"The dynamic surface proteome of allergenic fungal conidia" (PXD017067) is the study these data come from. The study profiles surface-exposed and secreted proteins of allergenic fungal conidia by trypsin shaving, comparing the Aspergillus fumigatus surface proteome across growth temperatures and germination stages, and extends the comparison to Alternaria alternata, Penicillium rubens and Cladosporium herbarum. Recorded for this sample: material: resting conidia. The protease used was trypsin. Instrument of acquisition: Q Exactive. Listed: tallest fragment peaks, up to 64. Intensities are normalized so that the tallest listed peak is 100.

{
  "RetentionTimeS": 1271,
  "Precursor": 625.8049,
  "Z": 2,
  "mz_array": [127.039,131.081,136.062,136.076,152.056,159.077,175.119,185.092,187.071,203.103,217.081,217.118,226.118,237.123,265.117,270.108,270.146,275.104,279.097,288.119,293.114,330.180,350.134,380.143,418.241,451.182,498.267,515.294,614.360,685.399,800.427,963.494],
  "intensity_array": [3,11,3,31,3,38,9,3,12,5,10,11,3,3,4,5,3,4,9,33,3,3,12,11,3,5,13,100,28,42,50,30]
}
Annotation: 131.08 [a2], 136.08 [imm. Y], 159.08 [b2], 175.12 [y1], 187.07 [internal GE], 265.12 [internal EY-CO], 270.11 [b3-H2O], 270.15 [internal PAT], 275.10 [internal EY-H2O], 279.10 [internal YD], 288.12 [b3], 293.11 [internal EY], 330.18 [y3-NH3], 350.13 [internal GEY], 418.24 [y4], 451.18 [b4], 498.27 [y5-NH3], 515.29 [y5], 614.36 [y6], 685.40 [y7], 800.43 [y8], 963.49 [y9]
Best match: TGEYDAVPATAR (prob. 0.99)
Modified residues: none | Calculated monoisotopic mass: 1249.5939 Da | Matched intensity: 89% | Protein match: Aconitate hydratase, mitochondrial (acoA, Q4WLN1) | Position in protein: 642-653 | Measured neutral mass: 1249.595 Da | Specificity: one end was not made by the enzyme | Residues whose order the peaks leave open: T1-G2, A9-A11